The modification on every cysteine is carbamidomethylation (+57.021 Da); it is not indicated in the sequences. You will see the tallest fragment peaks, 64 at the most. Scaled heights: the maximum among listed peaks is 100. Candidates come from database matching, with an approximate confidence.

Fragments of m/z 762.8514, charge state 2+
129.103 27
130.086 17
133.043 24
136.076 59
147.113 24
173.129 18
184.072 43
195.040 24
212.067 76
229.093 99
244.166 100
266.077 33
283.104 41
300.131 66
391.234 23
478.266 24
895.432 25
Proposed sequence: NNACGITNMASFPK
Estimated probability: 99%
Elemental formula: C63H101N19O21S2 | Source protein: Cathepsin K (Ctsk, P55097) | Position in protein: 315-328
Assigned peaks: 129.103 is y1-H2O | 130.086 is y1-NH3 | 133.043 is immonium C(cam) | 147.113 is y1 | 212.067 is b2-NH3 | 229.093 is b2 | 244.166 is y2 | 283.104 is b3-NH3 | 300.131 is b3 | 391.234 is y3 | 478.266 is y4 | 895.432 is y8

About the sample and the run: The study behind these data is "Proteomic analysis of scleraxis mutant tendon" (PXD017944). Sample species: Mus musculus. Sample conditions: material: plantaris tendon; genotype: wild type; treatment: mechanical overload; time: 14 days overload; extract: 4 M guanidine-HCl soluble fraction. Proteolysis was carried out with trypsin. The instrument in this experiment was Q Exactive.